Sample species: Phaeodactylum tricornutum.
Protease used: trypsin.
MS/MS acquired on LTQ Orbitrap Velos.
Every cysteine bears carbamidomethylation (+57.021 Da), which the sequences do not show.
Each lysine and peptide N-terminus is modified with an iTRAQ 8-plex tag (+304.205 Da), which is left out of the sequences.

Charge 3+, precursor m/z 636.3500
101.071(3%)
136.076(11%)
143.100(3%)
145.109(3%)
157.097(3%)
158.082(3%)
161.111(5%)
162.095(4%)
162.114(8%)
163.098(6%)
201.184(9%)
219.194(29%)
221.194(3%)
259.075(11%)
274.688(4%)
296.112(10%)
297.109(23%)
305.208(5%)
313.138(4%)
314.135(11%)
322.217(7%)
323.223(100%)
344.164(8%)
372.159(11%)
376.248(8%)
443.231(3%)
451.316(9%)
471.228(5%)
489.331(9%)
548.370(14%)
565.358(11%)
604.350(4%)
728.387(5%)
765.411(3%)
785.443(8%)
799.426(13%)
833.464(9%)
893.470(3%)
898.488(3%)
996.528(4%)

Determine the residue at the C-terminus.
Lysine [K].

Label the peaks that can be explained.
imm(Q) = 101.071, imm(Y) = 136.076, b1 = 376.248, y1 = 451.316, b2 = 489.331, y2 = 565.358, b4 = 765.411, y4 = 785.443, b5 = 893.470, y6-H2O = 996.528

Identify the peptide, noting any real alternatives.
* ALM[+15.9949]EQTQGYNK	0.90

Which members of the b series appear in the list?
b1, b2, b4 and b5.

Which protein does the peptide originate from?
Phosphoinositide phospholipase C (PHATRDRAFT_bd1000, B7S3T2), residues 55 to 65.

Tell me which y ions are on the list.
y1, y2 and y4.

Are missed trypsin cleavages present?
It has none.